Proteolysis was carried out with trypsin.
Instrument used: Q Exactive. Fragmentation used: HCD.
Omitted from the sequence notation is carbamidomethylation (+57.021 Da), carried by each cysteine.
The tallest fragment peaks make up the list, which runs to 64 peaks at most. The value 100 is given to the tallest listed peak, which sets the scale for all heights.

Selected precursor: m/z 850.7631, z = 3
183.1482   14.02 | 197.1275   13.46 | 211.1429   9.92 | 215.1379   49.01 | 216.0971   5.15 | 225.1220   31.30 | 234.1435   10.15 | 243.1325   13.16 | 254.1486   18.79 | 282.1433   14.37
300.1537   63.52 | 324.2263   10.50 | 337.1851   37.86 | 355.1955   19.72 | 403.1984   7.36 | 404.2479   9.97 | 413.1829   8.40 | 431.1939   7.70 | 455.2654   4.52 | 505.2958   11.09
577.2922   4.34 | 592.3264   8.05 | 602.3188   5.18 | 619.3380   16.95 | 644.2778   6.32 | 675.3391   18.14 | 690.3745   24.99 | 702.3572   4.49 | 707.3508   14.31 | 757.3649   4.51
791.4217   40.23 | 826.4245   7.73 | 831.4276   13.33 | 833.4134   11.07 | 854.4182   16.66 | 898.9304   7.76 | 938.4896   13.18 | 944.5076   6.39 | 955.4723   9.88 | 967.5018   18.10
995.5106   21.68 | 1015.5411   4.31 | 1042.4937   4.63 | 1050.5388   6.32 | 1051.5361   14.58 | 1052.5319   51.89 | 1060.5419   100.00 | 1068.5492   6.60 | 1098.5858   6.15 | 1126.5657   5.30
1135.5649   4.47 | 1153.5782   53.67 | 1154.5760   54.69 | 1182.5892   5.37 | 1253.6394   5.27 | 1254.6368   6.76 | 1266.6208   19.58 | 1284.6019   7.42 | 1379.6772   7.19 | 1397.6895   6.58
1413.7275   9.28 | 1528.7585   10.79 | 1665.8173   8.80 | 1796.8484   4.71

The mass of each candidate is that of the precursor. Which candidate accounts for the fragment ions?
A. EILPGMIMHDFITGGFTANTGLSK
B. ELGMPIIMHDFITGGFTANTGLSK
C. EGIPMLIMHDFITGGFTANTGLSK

ELGMPIIMHDFITGGFTANTGLSK, labeled B. The b and y ion matches total 22 for A, 25 for B and 22 for C.

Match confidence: 99%
Peak labels: 183.15: int PI-CO, 211.14: int PI, 215.14: a2, 216.10: int NT, 225.12: b2-H2O, 234.14: y2, 243.13: b2, 282.14: b3-H2O, 300.15: b3, 324.23: int PII, 403.20: a4, 404.25: y4, 413.18: b4-H2O, 431.19: b4, 455.27: int MPII, 505.30: y5, 577.29: y12^2, 592.33: int PIIMH, 619.34: y6, 690.37: y7, 707.35: int PIIMHD, 791.42: y8, 833.41: y16^2, 898.93: y17^2, 938.49: y9, 955.47: y18^2, 995.51: y10, 1051.54: y20-H2O^2, 1052.53: y11, 1060.54: y20^2, 1135.56: y12-H2O, 1153.58: y12, 1154.58: y22^2, 1284.60: b11, 1379.68: b12-H2O, 1397.69: b12, 1413.73: y14, 1528.76: y15, 1665.82: y16, 1796.85: y17